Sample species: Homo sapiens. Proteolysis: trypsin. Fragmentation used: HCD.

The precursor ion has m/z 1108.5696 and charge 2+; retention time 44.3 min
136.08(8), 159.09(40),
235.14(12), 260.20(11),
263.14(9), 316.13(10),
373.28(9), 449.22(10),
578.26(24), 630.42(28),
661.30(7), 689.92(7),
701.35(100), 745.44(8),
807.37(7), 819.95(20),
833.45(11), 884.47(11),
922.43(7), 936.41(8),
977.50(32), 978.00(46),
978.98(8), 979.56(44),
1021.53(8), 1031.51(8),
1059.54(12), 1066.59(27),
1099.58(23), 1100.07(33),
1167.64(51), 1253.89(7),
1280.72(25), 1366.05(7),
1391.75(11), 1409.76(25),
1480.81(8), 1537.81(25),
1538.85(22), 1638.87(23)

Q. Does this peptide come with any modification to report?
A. Yes. Modification list: deamidation on Q8.

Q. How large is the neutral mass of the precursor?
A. 2215.125 Da, found by subtracting 1.00728 from the m/z and multiplying the difference by 2.

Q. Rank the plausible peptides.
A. VYWETGAQ[Deamidated]ITSPHDKEILK
Certainty: 0.99

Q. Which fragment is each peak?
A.
136.08 Y immonium
159.09 W immonium
235.14 a2
260.20 y2
263.14 b2
316.13 WE internal
373.28 y3
449.22 b3
578.26 b4
630.42 y5
661.30 b5-18
745.44 y6
807.37 b7
819.95 y15(2+)
884.47 y16(2+)
922.43 b16(2+)
936.41 b8
977.50 y17(2+)
978.00 y17(2+) iso1
978.98 b17(2+)
979.56 y8
1066.59 y9
1100.07 parent-17(2+)
1167.64 y10
1280.72 y11
1391.75 y12-18
1409.76 y12
1480.81 y13
1537.81 y14
1638.87 y15